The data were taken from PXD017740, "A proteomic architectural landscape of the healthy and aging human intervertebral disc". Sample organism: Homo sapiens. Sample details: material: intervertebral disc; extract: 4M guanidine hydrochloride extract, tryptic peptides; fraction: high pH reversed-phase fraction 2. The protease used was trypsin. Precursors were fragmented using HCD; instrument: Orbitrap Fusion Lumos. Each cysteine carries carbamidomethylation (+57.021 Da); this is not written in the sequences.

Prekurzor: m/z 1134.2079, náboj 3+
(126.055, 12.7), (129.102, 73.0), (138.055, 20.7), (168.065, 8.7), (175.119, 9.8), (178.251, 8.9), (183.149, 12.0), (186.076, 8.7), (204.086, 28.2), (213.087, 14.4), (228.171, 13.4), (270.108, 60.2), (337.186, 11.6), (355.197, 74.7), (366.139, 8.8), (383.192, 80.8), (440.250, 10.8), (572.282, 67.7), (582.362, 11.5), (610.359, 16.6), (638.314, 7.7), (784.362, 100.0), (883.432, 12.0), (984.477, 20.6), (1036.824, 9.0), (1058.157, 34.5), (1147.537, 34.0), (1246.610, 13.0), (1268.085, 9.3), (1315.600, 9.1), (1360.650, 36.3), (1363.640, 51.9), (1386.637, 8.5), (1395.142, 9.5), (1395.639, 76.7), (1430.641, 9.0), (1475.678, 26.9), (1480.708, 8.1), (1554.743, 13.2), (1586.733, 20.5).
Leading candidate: KVPDGLPSALEQLYM[Oxidation]EHN[Deamidated]NVYTVPDSYFR picked at isotope +1
Est. probability: 0.90
Other possibilities: none
Monoisotopic mass: 3398.6129 Da | Cleavages seen: 13 of 28 | Observed mass: 3399.602 Da (M+1 peak)
Marked peaks: 175.119 y1 +R | 572.282 y4 +SYF | 784.362 y6 +PD | 883.432 y7 +V | 984.477 y8 +T | 1147.537 y9 +Y | 1246.610 y10 +V | 1360.650 y11 +N | 1475.678 y12 +N[Deamidated] | 1268.085 y20^2+ | 1395.639 y23^2+ +PSA | 1586.733 y27^2+ | 1058.157 y27^3+ | 228.171 b2 +KV | 440.250 b4 +PD | 610.359 b6 +GL | 1363.640 y23-CH4SO^2+ | 1386.637 y23-H2O^2+ | 582.362 a6 | 213.087 internal PD | 270.108 internal PDG | 355.197 internal GLPS | 383.192 internal PDGL